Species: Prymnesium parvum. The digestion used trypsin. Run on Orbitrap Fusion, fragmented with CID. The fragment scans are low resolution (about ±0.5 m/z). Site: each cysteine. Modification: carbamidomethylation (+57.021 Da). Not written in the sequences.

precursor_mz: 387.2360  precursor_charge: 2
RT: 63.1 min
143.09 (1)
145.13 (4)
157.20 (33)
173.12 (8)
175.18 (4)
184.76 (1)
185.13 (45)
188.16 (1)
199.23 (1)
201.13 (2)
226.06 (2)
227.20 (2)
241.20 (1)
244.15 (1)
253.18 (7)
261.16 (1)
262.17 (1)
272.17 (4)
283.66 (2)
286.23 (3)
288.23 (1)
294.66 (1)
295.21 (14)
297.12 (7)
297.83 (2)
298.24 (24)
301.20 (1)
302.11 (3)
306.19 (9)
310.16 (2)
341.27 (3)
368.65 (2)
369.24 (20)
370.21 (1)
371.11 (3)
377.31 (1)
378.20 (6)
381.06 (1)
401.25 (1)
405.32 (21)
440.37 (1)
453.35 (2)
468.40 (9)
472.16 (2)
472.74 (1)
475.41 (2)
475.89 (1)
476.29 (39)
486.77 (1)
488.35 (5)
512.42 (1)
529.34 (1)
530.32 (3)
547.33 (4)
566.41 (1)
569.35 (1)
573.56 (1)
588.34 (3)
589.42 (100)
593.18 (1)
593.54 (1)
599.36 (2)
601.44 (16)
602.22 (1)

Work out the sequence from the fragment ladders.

Taking the precursor at m/z 387.2360 with its charge of 2+, we get a neutral mass of 772.457 Da.

The y ladder begins at 19.018 (water plus a proton) and is read from the C-terminus:
y1 175.18: +156.16 = R
y2 306.19: +131.01 = M
y3 405.32: +99.13 = V
y4 476.29: +70.97 = A
y5 589.42: +113.13 = L/I
Gap between the last y ion and the whole peptide (MH+): 184.04 = a mass that would fit A + L/I, or P + S

b-ion ladder, read starting at the N-terminus, from a single proton (1.007):
b2 185.13: +184.12 = a mass that would fit A + L/I, or P + S
b3 298.24: +113.11 = L/I
b4 369.24: +71.00 = A
b5 468.40: +99.16 = V
b6 599.36: +130.96 = M
Whole peptide (MH+, less water) minus the last b ion: 156.09 = R

These steps get as far as [184.12 Da]LAVMR, leaving the gaps open. L = Leu or Ile.

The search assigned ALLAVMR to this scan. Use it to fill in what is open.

184.12: AL, 184.121 by calculation
Its calculated mass is 772.463 Da, and the precursor gives 772.457.

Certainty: very likely
Labelled peaks: y5 at 589.42 | b2 at 185.13 | y4 at 476.29 | a2 at 157.20 | b3 at 298.24 | y3 at 405.32 | b4 at 369.24 | y5²⁺ at 295.21 | b5 at 468.40 | y2 at 306.19 | y1 at 175.18 | a4 at 341.27 | b6 at 599.36 | b4 iso1 at 370.21